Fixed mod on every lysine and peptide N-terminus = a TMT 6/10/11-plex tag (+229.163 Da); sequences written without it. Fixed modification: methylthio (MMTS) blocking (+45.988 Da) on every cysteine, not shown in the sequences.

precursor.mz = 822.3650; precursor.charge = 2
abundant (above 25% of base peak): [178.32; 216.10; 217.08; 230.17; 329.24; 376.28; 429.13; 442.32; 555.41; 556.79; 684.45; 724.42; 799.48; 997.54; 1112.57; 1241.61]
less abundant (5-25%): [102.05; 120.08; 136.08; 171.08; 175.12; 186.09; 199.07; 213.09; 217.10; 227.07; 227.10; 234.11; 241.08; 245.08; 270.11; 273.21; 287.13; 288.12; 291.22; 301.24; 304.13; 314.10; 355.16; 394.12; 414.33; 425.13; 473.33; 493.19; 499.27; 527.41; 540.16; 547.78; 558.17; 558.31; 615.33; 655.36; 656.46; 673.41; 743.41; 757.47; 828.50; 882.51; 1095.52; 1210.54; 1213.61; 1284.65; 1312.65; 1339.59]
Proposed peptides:
  VLIEDT[Phospho]DDEANT (firm)
Modifications: phosphorylation on T6
Chemical formula: C62[13C]4H108N14[15N]O31P
Error: -1.4 ppm
Cleavages seen: 9 of 11
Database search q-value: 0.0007
Order not fixed by the main ion series: T6-D7, N11-T12
Peak assignments: y1-H2O = 102.05; int(AN) = 186.09; y2-H2O = 216.10; y2-NH3 = 217.08; int(ED-H2O) = 227.07; intact tag = 230.17; y2 = 234.11; int(ED) = 245.08; y3-H2O = 287.13; y3-NH3 = 288.12; a1 = 301.24; b1 = 329.24; a2 = 414.33; b2 = 442.32; a3 = 527.41; b3 = 555.41; a4 = 656.46; b4 = 684.45; b5 = 799.48; b6-H3PO4 = 882.51; b7-H3PO4 = 997.54; b7 = 1095.52; b8-H3PO4 = 1112.57; b8 = 1210.54; b9-H3PO4 = 1241.61; b10-H3PO4 = 1312.65; b9 = 1339.59

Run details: This one is from Mus musculus. Sample details: strain: C57BL/6J; material: quadriceps muscle; extract: TiO2 phosphopeptide enrichment (acetyl-lysine flow-through); sex: female; mixed groups: young, aged, aged + Corylin, pooled reference. Digestion was done with trypsin. MS instrument: Orbitrap Fusion Lumos.